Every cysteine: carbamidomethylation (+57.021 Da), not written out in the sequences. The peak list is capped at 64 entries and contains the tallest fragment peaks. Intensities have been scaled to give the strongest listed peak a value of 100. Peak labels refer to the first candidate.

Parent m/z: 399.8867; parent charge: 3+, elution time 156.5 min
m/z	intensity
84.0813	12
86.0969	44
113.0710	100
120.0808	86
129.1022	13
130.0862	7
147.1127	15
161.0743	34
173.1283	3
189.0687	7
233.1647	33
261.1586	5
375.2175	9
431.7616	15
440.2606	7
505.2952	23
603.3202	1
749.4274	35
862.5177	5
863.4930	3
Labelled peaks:
147.1127 y1
749.4274 y6
375.2175 y6^2
862.5177 y7
431.7616 y7^2
505.2952 y8^2
189.0687 b2
129.1022 y1-H2O
130.0862 y1-NH3
161.0743 a2
233.1647 int FL-CO
261.1586 int FL
84.0813 immonium K-NH3
86.0969 immonium L/I
120.0808 immonium F
Peptide call: GMFLADRFIK 0.90
Modifications: none | Calculated mass: 1196.6376 Da | Precursor error: +0.6 ppm | Matched intensity: 75% | Protein match: Methionine--tRNA ligase (metG, Q88NV7) | Location: 133-142 | Species: Pseudomonas putida | Precursor neutral mass: 1196.638 Da | Order not fixed by the main ion series: G1-M2, A5-I9

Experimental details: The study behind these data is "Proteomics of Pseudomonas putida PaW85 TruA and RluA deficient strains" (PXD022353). Species: Pseudomonas putida KT2440. Sample conditions: strain: PaW85 (KT2440 isogenic); material: whole cells; genotype: truA deletion; medium: M9 glucose + casamino acids; time: mid-log phase. Proteolysis: trypsin. Spectra were acquired on LTQ Orbitrap XL.